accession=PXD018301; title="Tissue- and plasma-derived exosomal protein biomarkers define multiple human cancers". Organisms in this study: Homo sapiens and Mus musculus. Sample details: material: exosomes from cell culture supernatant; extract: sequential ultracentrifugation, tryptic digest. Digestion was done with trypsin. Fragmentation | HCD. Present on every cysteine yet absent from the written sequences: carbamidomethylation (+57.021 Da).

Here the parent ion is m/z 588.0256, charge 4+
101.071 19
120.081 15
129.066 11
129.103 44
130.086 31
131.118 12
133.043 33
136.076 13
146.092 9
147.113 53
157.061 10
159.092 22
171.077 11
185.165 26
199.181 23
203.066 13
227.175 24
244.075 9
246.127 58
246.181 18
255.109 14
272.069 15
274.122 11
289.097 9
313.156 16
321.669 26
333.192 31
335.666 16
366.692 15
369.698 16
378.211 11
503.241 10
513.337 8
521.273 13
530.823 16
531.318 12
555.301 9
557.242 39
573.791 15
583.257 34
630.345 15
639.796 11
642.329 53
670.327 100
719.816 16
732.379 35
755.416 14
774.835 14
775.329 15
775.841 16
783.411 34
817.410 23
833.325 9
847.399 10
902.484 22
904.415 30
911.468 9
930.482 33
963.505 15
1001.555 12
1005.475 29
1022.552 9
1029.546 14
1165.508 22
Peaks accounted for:
* 147.113 = y1 +K
* 333.192 = y2 +W
* 732.379 = y6
* 366.692 = y6^2+
* 847.399 = y7 +N(deam)
* 1005.475 = y9 +TG
* 503.241 = y9^2+
* 1165.508 = y10 +C
* 583.257 = y10^2+
* 639.796 = y11^2+ +I
* 719.816 = y12^2+ +C
* 557.242 = b5
* 670.327 = b6 +L
* 335.666 = b6^2+
* 783.411 = b7 +L
* 911.468 = b8 +Q
* 129.103 = y1-18
* 130.086 = y1-17
* 774.835 = y13-18^2+
* 775.329 = y13-17^2+
* 642.329 = a6
* 755.416 = a7
* 199.181 = int LL-28
* 227.175 = int LL
* 246.127 = int CI-28
* 274.122 = int CI
* 289.097 = int QC
* 101.071 = immonium Q
* 133.043 = immonium C(cam)
* 159.092 = immonium W
Best match: DNRGNLLQCICTGN(deam)GRGEWK 99%
Molecular formula: C95H153N33O33S2 | Error: -0.7 ppm | Bonds covered: 11 of 19 | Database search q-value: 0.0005 | From protein: Fibronectin (FN1, P02751) | Position in protein: 250-269 | Protein's organism: Homo sapiens | Neutral mass: 2348.073 Da